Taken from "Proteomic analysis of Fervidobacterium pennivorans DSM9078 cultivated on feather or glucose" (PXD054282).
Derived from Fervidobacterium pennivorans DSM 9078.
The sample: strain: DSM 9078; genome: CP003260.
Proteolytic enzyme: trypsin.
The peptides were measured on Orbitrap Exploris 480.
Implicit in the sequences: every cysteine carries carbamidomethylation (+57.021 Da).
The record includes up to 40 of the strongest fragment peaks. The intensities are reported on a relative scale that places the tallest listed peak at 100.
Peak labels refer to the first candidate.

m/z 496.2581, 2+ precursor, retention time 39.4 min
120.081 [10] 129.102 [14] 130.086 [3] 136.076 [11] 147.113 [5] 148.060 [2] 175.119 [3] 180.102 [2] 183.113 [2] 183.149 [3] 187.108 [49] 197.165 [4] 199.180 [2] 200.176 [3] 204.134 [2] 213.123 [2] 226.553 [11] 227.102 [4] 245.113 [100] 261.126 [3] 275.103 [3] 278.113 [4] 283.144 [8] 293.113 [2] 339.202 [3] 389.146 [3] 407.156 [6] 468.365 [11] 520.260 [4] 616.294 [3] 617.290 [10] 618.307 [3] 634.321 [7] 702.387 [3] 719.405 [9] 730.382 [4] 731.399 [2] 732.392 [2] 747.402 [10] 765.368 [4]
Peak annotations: 148.060 = y1+ | 245.113 = y2+ | 634.321 = b5+ | 747.402 = b6+ | 227.102 = y2-H2O+ | 339.202 = b3-H2O+ | 617.290 = b5-NH3+ | 730.382 = b6-NH3+ | 200.176 = a2+ | 719.405 = a6+ | 275.103 = internal-EY-H2O | 278.113 = internal-YN | 293.113 = internal-EY | 389.146 = internal-EYN-H2O | 407.156 = internal-EYN | 136.076 = immonium Y
What it could be:
* KVEYNIPE (0.60)
* other (0.40)